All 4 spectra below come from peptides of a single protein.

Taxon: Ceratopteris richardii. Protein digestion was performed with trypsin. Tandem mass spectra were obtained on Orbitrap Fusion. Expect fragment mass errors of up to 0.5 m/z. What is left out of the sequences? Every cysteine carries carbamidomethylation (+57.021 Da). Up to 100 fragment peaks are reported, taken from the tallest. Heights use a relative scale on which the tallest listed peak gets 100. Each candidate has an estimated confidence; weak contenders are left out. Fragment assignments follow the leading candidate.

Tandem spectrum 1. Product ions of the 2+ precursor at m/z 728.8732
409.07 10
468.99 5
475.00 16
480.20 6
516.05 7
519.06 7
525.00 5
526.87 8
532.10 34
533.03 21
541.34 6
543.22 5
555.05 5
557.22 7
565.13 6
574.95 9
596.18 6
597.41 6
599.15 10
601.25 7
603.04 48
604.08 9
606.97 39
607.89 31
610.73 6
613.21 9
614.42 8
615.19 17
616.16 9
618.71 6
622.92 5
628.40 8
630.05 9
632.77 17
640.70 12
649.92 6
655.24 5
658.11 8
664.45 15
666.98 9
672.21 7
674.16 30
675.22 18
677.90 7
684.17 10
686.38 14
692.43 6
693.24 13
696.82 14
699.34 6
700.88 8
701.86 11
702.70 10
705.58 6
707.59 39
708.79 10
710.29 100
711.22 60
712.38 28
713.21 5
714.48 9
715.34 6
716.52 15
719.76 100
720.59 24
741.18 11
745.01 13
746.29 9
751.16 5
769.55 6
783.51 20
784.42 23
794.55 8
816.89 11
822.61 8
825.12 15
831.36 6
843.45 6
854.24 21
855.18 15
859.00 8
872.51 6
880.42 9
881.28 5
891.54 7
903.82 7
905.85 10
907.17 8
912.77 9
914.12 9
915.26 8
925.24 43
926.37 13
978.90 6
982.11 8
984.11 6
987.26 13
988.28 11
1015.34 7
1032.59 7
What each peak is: [(475.00, "y4"), (532.10, "y5 +G"), (603.04, "y6 +A"), (674.16, "y7 +A"), (745.01, "y8 +A"), (987.26, "y10 +EL"), (599.15, "b5"), (854.24, "b8 +LAA"), (925.24, "b9 +A"), (684.17, "a6"), (719.76, "parent-H2O++"), (604.08, "y6 isotope"), (855.18, "b8 isotope"), (926.37, "b9 isotope")]
Ranking: {"IEQVELAAAGNGER": "secure, 99%"}

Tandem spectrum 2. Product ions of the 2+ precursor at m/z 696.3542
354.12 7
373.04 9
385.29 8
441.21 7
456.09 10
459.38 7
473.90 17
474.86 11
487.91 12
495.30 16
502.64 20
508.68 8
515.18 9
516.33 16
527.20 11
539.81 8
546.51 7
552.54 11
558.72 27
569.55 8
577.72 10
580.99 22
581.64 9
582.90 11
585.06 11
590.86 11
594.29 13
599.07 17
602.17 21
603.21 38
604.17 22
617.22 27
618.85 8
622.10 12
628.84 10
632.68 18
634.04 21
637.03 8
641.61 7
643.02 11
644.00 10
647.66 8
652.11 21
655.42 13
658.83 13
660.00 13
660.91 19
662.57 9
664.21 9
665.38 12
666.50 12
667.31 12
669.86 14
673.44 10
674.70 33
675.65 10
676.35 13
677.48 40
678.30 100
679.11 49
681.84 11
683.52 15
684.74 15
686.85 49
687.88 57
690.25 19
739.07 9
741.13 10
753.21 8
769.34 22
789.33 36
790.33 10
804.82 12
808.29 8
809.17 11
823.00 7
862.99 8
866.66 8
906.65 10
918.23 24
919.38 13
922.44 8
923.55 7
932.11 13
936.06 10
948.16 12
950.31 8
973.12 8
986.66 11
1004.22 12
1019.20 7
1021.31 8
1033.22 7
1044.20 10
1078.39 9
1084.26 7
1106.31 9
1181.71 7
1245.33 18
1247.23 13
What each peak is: [(516.33, "y6"), (690.25, "y8 +SS"), (789.33, "y9 +V"), (918.23, "y10 +E"), (1106.31, "y12 +ST"), (373.04, "b4"), (1004.22, "b11"), (1245.33, "b14 +AGI"), (441.21, "y5-H2O"), (456.09, "b5-H2O"), (585.06, "b6-H2O"), (603.21, "y7 or b6"), (686.85, "parent-H2O++"), (790.33, "y9 isotope"), (919.38, "y10 isotope")]
Ranking: {"GEVSTEVSSGAAGIK": "secure, 99%"}

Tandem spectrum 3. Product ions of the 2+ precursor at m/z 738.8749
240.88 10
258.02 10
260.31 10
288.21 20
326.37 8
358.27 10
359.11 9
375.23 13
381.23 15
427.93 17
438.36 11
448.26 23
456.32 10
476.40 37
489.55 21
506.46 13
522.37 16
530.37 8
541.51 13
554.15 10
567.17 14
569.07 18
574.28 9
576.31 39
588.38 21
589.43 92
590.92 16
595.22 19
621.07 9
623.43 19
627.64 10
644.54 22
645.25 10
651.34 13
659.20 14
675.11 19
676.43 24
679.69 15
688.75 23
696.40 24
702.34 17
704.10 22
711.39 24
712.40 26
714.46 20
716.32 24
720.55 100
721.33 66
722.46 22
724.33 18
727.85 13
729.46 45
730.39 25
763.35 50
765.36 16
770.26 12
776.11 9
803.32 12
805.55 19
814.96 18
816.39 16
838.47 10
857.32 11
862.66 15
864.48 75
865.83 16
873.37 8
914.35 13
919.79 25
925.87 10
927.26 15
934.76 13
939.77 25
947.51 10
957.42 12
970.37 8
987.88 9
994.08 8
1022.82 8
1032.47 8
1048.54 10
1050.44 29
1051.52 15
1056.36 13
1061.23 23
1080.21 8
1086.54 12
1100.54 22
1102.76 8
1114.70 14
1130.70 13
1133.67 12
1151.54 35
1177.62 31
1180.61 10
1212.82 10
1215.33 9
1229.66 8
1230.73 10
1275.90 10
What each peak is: [(260.31, "y2 +LK"), (375.23, "y3 +D"), (476.40, "y4 +T"), (589.43, "y5 +I"), (676.43, "y6 +S"), (763.35, "y7 +S"), (864.48, "y8 +T"), (1050.44, "y10 +GE"), (1151.54, "y11 +T"), (576.31, "y11++"), (326.37, "b3 +EPV"), (714.46, "b7"), (595.22, "b6-H2O"), (696.40, "b7-H2O"), (456.32, "a5"), (729.46, "parent-H2O++"), (1051.52, "y10 isotope")]
Ranking: {"EPVTGETSSITDLK": "secure, 99%"}

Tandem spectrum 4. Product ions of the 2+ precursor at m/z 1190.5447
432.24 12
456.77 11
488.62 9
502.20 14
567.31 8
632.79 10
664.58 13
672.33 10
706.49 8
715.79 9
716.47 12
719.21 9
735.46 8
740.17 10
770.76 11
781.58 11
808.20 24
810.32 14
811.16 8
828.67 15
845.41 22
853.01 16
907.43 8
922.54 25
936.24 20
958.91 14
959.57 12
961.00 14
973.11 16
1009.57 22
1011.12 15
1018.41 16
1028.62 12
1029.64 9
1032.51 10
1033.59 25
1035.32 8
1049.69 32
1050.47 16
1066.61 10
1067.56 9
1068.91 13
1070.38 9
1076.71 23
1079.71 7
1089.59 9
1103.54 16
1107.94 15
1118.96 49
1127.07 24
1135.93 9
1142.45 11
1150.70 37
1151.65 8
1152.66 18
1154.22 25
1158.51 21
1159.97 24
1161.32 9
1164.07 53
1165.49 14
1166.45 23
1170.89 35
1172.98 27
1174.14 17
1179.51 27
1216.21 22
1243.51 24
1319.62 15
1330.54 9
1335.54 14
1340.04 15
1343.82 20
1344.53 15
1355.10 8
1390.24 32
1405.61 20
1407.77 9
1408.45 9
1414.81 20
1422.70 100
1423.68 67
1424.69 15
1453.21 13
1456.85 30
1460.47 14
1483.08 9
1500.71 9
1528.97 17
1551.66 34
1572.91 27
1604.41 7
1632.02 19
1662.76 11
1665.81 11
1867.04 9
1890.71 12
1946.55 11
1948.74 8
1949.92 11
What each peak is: [(432.24, "y4"), (808.20, "y7 +M(ox)DN"), (922.54, "y8 +N"), (1179.51, "y10 +EQ"), (1335.54, "y12 +GV"), (1422.70, "y13 +S"), (1551.66, "y14 +E"), (1076.71, "y20++"), (716.47, "b7"), (1330.54, "b13"), (1572.91, "b15 +QN"), (1948.74, "b18 +M(ox)DN"), (1032.51, "y9-H2O"), (1405.61, "y13-NH3"), (1423.68, "y13 isotope"), (1949.92, "b18 isotope")]
Ranking: {"DISTGELLESGVEQNM(ox)DNGEVK": "secure, 99%"}

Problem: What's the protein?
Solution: Uncharacterized protein (KP509_37G060700, A0A8T2Q9V6).